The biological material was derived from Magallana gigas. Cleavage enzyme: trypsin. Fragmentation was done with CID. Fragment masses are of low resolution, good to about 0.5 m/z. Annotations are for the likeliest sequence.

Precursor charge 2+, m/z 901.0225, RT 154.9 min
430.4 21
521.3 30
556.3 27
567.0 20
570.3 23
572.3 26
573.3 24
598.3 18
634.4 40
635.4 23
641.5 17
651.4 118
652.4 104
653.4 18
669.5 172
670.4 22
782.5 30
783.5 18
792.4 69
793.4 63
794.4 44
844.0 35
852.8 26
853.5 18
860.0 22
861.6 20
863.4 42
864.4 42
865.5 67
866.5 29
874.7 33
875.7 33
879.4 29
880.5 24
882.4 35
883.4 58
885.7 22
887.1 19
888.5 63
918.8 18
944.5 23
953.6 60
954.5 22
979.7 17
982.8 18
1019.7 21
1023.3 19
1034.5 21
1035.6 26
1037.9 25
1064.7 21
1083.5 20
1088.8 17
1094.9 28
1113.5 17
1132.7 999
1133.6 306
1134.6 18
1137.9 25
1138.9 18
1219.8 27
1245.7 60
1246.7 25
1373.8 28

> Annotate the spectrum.
y6 at 782.5; y9 at 1035.6; y10 at 1132.7; y11 at 1245.7; y12 at 1373.8; b5 at 556.3; b6 at 669.5; b10 at 1019.7; b12 at 1219.8; b6-H2O at 651.4; b6 M+1 at 670.4; y6 M+1 at 783.5; y10 M+1 at 1133.6; y11 M+1 at 1246.7

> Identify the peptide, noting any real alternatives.
VNTLQIPPGVSIFFIR - 0.99